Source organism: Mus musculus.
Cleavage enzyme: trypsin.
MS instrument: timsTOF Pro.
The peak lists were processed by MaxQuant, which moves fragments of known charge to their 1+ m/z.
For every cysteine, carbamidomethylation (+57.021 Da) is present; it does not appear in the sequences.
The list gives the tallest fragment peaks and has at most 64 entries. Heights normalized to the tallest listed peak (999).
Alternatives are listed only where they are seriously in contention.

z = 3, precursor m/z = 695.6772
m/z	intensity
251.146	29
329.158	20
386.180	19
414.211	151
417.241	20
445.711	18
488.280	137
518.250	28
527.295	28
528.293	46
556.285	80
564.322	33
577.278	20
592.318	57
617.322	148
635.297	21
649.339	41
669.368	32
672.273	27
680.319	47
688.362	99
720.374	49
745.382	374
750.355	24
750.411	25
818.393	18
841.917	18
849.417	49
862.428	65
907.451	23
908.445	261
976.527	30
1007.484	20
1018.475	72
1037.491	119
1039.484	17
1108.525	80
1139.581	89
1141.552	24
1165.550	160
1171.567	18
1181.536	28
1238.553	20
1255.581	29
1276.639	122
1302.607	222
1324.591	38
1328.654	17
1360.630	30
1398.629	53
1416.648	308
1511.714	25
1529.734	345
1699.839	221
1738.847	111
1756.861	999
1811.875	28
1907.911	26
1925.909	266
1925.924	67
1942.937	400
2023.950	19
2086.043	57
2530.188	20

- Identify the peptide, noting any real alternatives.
  AAWGK(ac)IGGHGAEYGAEALER
Reliability: probable

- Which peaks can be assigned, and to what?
  329.158 b3, 386.180 b4, 414.211 internal WGK(ac), 417.241 y3, 488.280 y4, 527.295 internal WGK(ac)I, 528.293 a5, 556.285 b5, 617.322 y5, 669.368 b6, 680.319 y13++, 688.362 y6, 745.382 y7, 841.917 y16-NH3++, 908.445 y8, 1007.484 y19++, 1037.491 y9, 1108.525 y10, 1165.550 y11, 1302.607 y12, 1398.629 y14-H2O, 1416.648 y14, 1511.714 y15-H2O, 1529.734 y15, 1699.839 y16, 1738.847 y17-H2O, 1756.861 y17, 1925.909 y18-NH3, 1942.937 y18

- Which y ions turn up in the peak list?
  y3, y4, y5, y6, y7, y8, y9, y10, y11, y12, y13, y14, y15, y16, y17, y18 and y19.

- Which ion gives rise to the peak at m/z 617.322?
  m/z 617.322 is assigned as y5, that is, the last 5 residues (EALER), charge 1+.

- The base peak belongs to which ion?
  m/z 1756.861 is y17: the last 17 residues (GKIGGHGAEYGAEALER), charge 1+.